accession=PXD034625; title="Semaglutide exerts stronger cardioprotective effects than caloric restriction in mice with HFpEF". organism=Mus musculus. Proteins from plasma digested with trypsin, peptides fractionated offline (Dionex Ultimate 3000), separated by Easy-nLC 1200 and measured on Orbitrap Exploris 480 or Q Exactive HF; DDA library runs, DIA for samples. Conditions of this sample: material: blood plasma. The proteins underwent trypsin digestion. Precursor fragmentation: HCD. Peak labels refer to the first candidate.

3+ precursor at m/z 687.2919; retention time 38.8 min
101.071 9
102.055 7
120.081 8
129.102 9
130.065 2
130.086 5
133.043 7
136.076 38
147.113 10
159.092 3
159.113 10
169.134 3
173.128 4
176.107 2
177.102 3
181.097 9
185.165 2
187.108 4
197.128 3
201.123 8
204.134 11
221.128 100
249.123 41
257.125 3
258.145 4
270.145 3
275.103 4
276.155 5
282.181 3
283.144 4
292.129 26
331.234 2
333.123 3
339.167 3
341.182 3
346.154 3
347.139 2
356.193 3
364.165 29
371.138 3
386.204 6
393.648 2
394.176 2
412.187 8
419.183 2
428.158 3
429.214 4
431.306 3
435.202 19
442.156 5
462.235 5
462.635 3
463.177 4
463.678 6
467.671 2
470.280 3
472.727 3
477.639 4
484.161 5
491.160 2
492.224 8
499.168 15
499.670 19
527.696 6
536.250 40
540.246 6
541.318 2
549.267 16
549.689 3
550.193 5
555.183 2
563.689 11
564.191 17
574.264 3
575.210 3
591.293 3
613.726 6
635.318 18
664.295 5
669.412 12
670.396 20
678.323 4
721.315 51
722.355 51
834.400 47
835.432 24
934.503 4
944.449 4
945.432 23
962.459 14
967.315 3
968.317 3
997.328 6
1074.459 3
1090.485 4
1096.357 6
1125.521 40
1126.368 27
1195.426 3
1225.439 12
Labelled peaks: 102.055 -> E immonium, 129.102 -> y1-H2O, 130.086 -> y1-NH3, 133.043 -> C(cam) immonium, 147.113 -> y1, 169.134 -> a2, 187.108 -> y2-NH3, 197.128 -> b2, 204.134 -> y2, 333.123 -> int(NAM[Oxidation]), 346.154 -> y3-H2O, 347.139 -> y3-NH3, 364.165 -> y3, 435.202 -> y4, 536.250 -> y5, 635.318 -> y6, 722.355 -> y7, 835.432 -> y8, 934.503 -> y9, 997.328 -> b9, 1126.368 -> b10, 1225.439 -> b11
Assignment: VPNAM[Oxidation]SVNDEVLSVTAC[Carbamidomethyl]GK and an iron(III) ion in place of three protons (+52.911 Da), position not fixed by the fragments
Certainty: highly likely, 90%
Protein: Murinoglobulin-1 (Mug1, P28665) | Organism: Mus musculus